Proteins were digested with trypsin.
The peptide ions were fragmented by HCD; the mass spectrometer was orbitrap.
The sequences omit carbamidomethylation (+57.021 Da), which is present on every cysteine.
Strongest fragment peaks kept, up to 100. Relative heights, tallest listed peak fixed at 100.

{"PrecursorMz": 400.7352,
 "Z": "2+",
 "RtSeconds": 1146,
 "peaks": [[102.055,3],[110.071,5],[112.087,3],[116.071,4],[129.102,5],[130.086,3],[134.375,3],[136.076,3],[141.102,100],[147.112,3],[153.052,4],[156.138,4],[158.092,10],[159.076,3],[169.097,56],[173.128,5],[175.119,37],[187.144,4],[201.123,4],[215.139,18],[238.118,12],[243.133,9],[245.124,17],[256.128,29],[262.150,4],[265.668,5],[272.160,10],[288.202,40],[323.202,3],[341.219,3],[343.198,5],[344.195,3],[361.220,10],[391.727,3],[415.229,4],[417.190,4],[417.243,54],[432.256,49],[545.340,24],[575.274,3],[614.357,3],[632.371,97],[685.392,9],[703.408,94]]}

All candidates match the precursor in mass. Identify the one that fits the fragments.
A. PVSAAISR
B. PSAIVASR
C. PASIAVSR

Which one? C, PASIAVSR.

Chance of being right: 99%
Interpreted peaks:
175.119	y1
262.150	y2
361.220	y3
432.256	y4
545.340	y5
632.371	y6
703.408	y7
169.097	b2
256.128	b3
158.092	y1-NH3
245.124	y2-NH3
344.195	y3-NH3
415.229	y4-NH3
614.357	y6-H2O
685.392	y7-H2O
238.118	b3-H2O
141.102	a2
391.727	precursor-H2O++
159.076	int. AS
173.128	int. SI-CO
201.123	int. SI
272.160	int. ASI
343.198	int. ASIA
112.087	R-NH3 immonium